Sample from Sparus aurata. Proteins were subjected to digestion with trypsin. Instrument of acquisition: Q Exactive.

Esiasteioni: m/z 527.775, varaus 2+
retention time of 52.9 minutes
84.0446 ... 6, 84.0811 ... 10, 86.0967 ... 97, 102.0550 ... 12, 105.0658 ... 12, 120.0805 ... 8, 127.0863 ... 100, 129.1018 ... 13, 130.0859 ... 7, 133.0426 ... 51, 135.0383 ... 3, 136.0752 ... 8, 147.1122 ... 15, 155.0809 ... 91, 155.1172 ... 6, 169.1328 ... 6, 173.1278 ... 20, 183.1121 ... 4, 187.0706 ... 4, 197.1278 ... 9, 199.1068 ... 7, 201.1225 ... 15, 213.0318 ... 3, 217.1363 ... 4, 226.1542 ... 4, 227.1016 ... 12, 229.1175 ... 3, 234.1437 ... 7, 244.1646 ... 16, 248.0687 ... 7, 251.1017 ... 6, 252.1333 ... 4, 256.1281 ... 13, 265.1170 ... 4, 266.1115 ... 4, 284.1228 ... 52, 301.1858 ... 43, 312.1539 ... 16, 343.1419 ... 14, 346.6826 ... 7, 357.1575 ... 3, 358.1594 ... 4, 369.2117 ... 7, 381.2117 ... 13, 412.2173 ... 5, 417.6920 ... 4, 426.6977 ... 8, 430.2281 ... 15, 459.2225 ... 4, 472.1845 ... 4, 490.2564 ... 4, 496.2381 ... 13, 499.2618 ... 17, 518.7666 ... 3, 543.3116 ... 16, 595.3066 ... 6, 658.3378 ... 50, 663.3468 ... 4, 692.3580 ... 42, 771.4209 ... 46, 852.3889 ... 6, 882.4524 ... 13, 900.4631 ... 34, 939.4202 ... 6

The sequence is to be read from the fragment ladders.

The precursor ion (m/z 527.775, charge 2+) has a neutral mass of 1053.535 Da.

y series, read from the C-terminus, beginning at water plus a proton (19.018):
y1 147.1122: +128.0944 = K
y2 244.1646: +97.0524 = P
y3 301.1858: +57.0212 = G
y4 430.2281: +129.0423 = E
y5 543.3116: +113.0835 = L/I
y6 658.3378: +115.0262 = D
y7 771.4209: +113.0831 = L/I
y8 900.4631: +129.0422 = E
Spacing between the final y ion and MH+: 154.08 = possibly G + P

b ladder (N-terminus first), start = proton (1.007):
b2 155.0809: +154.0736 = possibly G + P
b3 284.1228: +129.0419 = E

Putting the steps together: (154.0736 Da)ELDLEGPK. This is not a full sequence. Read L as L or I.

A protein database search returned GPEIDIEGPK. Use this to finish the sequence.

- GP: calculated 154.074, observed 154.0736
Whole peptide: calculated 1053.534 Da, measured 1053.535.

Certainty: 99%
Marked peaks: 127.0863 a2; 86.0967 Imm-L/I; 155.0809 b2; 284.1228 b3; 658.3378 y6; 771.4209 y7; 301.1858 y3; 900.4631 y8; 499.2618 y9^2; 244.1646 y2; 543.3116 y5; 430.2281 y4; 147.1122 y1; 129.1018 y1-H2O; 882.4524 y8-H2O; 256.1281 a3; 102.0550 Imm-E; 227.1016 internal PE; 84.0811 Imm-K-NH3; 199.1068 internal PE-CO; 130.0859 y1-NH3; 84.0446 Imm-E-H2O; 412.2173 y4-H2O; 266.1115 b3-H2O; 226.1542 y2-H2O; 490.2564 y9-H2O^2; 358.1594 internal EID; 187.0706 internal EG; 518.7666 prec-H2O^2; 229.1175 internal ID
Likely co-fragmented peptide: LSC[Carbamidomethyl]PVDFSK, 2+, precursor 526.76. Ions: 201.1225 b2; 234.1437 y2; 381.2117 y3; 496.2381 y4; 595.3066 y5; 692.3580 y6; 852.3889 y7; 939.4202 y8